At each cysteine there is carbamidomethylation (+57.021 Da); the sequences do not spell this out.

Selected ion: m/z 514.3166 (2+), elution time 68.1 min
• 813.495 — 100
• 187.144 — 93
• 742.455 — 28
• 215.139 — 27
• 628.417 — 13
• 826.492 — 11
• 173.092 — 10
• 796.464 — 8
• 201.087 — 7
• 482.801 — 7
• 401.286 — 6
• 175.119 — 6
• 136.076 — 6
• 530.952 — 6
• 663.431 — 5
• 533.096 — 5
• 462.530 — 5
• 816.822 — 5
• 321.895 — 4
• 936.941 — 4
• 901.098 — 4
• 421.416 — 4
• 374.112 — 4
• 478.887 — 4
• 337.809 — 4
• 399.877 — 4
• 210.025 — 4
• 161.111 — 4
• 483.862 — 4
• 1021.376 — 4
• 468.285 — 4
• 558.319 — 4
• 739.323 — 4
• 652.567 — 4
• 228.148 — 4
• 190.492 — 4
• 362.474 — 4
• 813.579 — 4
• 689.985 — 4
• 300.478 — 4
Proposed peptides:
#1 TLANLNLLR (confidence 0.99)
Modifications: none; Precursor mass error: +0.1 ppm; Backbone bonds with an ion: 5 of 8; Order not shown by the fragments: T1-L2, L5-N6
Ion assignments: y1 175.119, a2 187.144, b2 215.139, y3 401.286, y5 628.417, y6 742.455, y7-NH3 796.464, y7 813.495

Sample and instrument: In terms of species, the sample is from Dehalococcoides mccartyi CBDB1. Conditions of this sample: strain: CBDB1; material: cells; medium: carbonate-buffered synthetic medium with acetate, hydrogen and 1,2,3-trichlorobenzene. Cleavage enzyme: trypsin.